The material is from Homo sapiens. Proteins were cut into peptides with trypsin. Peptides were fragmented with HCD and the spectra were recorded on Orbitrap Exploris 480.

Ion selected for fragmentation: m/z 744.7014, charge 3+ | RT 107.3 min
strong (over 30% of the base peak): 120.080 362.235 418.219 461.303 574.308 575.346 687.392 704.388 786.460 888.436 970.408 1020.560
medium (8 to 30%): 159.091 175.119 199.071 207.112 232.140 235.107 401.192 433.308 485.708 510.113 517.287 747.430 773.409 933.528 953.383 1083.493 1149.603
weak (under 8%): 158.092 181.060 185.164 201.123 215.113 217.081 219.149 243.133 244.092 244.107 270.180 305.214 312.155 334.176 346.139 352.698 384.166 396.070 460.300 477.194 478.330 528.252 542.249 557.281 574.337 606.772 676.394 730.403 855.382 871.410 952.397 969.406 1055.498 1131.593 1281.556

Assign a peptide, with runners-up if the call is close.
(+304.21)-GVNEC(+47.98)DIESFVLGVWGR
Confidence in the match: very likely, 90%

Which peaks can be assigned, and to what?
y1 at 175.119 | y2 at 232.140 | y3 at 418.219 | y4 at 517.287 | y5 at 574.308 | y6 at 687.392 | y7 at 786.460 | y8 at 933.528 | y9 at 1020.560 | y10 at 1149.603 | b1 at 362.235 | b2 at 461.303 | b3 at 575.346 | b4 at 704.388 | b5 at 855.382 | b6 at 970.408 | b7 at 1083.493 | y1-NH3 at 158.092 | y2-NH3 at 215.113 | y3-NH3 at 401.192 | y5-NH3 at 557.281 | y10-H2O at 1131.593 | b6-H2O at 952.397 | b6-NH3 at 953.383 | b9-H2O at 1281.556 | a2 at 433.308 | a4 at 676.394 | a7 at 1055.498 | ES-H2O internal at 199.071 | SF-CO internal at 207.112 | ES internal at 217.081 | SF internal at 235.107 | IE internal at 243.133 | NE internal at 244.092 | WG internal at 244.107 | VLG internal at 270.180 | SFV internal at 334.176 | EC(+47.98)D internal at 396.070 | NEC(+47.98)D internal at 510.113 | imm(F) at 120.080 | imm(W) at 159.091 | tag ion at 305.214

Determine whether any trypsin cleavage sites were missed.
No.

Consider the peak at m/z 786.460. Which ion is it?
m/z 786.460 corresponds to y7, i.e. the last 7 residues (VLGVWGR), charge 1+.

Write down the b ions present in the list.
b1, b2, b3, b4, b5, b6 and b7.